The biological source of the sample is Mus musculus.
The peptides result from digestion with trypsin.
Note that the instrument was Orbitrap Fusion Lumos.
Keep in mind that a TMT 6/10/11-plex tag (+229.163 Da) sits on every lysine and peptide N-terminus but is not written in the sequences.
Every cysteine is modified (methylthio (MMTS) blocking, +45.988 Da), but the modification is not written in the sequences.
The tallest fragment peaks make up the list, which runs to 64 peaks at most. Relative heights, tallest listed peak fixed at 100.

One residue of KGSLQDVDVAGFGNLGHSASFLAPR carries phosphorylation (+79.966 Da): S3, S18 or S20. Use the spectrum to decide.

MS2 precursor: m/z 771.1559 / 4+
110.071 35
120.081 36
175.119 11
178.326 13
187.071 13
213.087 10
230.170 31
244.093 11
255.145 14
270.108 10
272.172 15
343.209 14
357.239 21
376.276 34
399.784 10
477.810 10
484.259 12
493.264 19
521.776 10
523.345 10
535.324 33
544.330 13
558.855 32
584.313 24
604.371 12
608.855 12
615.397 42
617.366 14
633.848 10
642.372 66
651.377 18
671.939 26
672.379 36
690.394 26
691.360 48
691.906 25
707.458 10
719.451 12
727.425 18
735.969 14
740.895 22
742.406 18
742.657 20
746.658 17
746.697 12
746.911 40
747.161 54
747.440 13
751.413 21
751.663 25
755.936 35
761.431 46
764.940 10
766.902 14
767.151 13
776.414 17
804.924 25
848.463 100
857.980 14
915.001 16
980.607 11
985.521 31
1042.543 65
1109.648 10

S3 accounts for b8^2+ at 691.360, y8 at 848.463 and y10 at 1042.543, which S18 cannot do. Take b8^2+ at 691.360, y8 at 848.463 and y10 at 1042.543: this evidence fits S3 and not S20. The modification sits at S3, so the peptide is KGS(ph)LQDVDVAGFGNLGHSASFLAPR.

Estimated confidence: very strong, 99%
Ion assignments: {"y8": 848.463, "b8-H3PO4^2+": 642.372, "y10": 1042.543, "precursor-H3PO4^4+ 2nd isotope": 747.161, "b8^2+": 691.360, "y7": 761.431, "precursor-H3PO4^4+ isotope": 746.911, "Imm-F": 120.081, "y6-H2O": 672.379, "b11-H3PO4^2+": 755.936, "Imm-H": 110.071, "b6-H3PO4^2+": 535.324, "y9": 985.521, "cleaved tag": 230.170, "y6": 690.394, "b11^2+": 804.924, "b9-H3PO4^2+": 691.906, "b6^2+": 584.313, "b9^2+": 740.895, "b3-H3PO4^2+": 357.239, "y9^2+": 493.264, "b10-H3PO4^2+": 727.425, "b10^2+": 776.414, "precursor-H3PO4^4+": 746.658, "b14-H3PO4^2+": 915.001, "y2": 272.172, "precursor-NH3^4+": 766.902, "y2-NH3": 255.145, "y3": 343.209, "b13-H3PO4^2+": 857.980, "precursor-NH3^4+ isotope": 767.151, "y9-H2O^2+": 484.259, "QD internal": 244.093, "y1": 175.119, "b5-H3PO4^2+": 477.810, "b7^2+": 633.848, "y10^2+": 521.776}